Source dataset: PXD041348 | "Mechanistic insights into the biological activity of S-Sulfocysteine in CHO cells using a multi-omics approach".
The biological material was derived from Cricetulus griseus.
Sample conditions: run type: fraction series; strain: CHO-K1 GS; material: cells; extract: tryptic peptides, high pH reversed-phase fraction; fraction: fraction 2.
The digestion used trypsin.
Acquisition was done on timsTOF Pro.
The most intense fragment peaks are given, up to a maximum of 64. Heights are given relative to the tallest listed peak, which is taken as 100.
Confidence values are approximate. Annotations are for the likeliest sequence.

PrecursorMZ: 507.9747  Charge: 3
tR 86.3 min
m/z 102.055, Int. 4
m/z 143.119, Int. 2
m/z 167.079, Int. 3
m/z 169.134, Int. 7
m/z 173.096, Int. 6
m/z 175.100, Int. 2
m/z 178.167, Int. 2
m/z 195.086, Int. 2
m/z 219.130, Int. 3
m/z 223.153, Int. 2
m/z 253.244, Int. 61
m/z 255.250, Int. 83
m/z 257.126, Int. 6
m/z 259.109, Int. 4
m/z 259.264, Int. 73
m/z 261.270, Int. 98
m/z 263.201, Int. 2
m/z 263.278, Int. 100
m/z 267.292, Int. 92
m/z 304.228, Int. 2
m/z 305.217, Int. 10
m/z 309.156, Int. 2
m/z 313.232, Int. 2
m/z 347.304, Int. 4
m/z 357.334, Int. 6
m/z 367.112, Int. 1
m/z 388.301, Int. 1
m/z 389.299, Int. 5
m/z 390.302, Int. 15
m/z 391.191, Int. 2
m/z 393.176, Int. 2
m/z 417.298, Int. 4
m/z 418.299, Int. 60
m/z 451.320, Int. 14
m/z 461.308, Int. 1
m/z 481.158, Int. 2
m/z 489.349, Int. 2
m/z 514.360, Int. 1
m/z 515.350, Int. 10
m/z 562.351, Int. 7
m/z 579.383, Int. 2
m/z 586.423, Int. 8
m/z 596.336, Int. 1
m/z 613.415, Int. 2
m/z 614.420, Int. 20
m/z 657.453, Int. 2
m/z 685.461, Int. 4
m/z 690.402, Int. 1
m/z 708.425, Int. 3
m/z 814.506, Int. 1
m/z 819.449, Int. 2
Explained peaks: 102.055 -> E immonium; 305.217 -> tag ion; 390.302 -> a1; 418.299 -> b1; 451.320 -> y1; 515.350 -> b2; 562.351 -> y2-NH3; 579.383 -> y2; 586.423 -> a3; 614.420 -> b3; 685.461 -> b4; 690.402 -> y3-H2O; 708.425 -> y3; 814.506 -> b5; 819.449 -> y4-H2O
Ranked matches:
- [+304.2071]-LPVAEEQK[+304.2071] - very strong
Mods: a TMTpro tag on the N-terminus and a TMTpro tag on K8 | Elemental formula: C56[13C]14H118N12[15N]4O20 | Monoisotopic mass: 1520.9059 Da | Cleavages seen: 7 of 7 | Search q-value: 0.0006 | Precursor neutral mass: 1520.902 Da | Residues the ladder does not order: none